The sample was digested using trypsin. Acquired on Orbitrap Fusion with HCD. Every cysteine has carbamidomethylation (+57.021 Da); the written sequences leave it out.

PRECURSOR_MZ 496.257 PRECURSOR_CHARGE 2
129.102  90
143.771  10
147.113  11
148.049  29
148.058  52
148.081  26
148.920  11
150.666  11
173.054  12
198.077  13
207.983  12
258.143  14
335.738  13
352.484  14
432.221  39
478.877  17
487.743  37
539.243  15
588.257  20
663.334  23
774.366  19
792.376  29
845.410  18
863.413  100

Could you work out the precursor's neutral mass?
Take the m/z, subtract 1.00728, multiply what remains by 2, and you get 990.499 Da.

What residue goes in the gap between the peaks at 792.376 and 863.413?
The gap is 71.037, which matches alanine (A), residue mass 71.037.

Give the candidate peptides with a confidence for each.
KAESGDKEK, probability 99%

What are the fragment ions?
y1-H2O 129.102; y1 147.113; y2-H2O 258.143; parent-NH3 2+ 487.743; y6 663.334; y7-H2O 774.366; y7 792.376; b8 845.410; y8 863.413

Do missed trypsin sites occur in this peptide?
2 left uncut: after K1 and K7.

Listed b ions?
b8.

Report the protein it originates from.
SAFB-like transcription modulator (SLTM, Q9NWH9), residues 327 to 335.

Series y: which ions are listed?
y1, y6, y7 and y8.